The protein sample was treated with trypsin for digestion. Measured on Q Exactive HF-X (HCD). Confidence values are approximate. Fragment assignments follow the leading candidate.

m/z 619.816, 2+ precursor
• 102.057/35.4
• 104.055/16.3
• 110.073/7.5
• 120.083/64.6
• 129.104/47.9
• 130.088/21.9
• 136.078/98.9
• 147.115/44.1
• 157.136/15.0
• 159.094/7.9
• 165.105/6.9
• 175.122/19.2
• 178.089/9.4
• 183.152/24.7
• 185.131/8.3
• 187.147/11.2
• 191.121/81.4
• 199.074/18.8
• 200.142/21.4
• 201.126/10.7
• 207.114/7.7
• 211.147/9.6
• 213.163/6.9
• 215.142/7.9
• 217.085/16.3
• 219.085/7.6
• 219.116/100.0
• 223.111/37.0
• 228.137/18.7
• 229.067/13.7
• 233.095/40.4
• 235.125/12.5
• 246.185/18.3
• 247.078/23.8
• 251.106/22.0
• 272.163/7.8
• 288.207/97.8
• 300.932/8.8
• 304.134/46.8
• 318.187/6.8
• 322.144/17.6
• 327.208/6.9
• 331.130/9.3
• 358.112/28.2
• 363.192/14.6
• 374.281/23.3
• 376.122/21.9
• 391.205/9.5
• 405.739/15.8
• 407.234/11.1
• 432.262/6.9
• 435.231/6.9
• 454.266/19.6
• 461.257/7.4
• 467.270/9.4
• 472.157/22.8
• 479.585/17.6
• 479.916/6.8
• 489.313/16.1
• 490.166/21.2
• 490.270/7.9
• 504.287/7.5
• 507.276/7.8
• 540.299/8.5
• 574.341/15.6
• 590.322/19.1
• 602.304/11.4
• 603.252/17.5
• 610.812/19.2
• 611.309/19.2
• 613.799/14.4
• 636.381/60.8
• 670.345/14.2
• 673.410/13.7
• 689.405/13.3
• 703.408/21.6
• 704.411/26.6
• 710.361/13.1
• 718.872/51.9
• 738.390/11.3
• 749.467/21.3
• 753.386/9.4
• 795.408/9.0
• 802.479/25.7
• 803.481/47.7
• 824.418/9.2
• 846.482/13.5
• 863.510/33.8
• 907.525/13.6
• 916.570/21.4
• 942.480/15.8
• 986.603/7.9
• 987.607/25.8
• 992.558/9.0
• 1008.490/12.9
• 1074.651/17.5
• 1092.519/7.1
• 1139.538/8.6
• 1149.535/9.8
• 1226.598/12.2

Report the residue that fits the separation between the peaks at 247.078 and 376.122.
The peaks are 129.044 apart, matching glutamate (E) with residue mass 129.043.

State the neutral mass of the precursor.
Neutral mass: 1237.617 Da; formula: (m/z − 1.00728) × 2.

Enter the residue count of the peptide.
10 residues.

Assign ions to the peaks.
y1+ +K = 147.115, y2+ +V = 246.185, y3+ +K = 374.281, y4+ +D = 489.313, y5+ +F = 636.381, y6+ +I = 749.467, y7+ +N = 863.510, y7++ = 432.262, y8+ +E = 992.558, y9++ +S = 540.299, b2+ +[+27.9949]-MS = 247.078, b3+ +E = 376.122, b4+ +N = 490.166, b5+ +I = 603.252, b9+ = 1092.519, y1-H2O+ = 129.104, y1-NH3+ = 130.088, y7-NH3+ = 846.482, b2-H2O+ = 229.067, b3-H2O+ = 358.112, b4-H2O+ = 472.157, a2+ = 219.085, parent-H2O++ = 610.812, parent-NH3++ = 611.309, int SEN = 331.130, int FDK = 391.205, int FDKV = 490.270, int IFDK = 504.287, imm(E) = 102.057, imm(M) = 104.055, imm(F) = 120.083

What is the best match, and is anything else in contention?
[+27.9949]-MSENIFDKVK
Assignment confidence: 0.85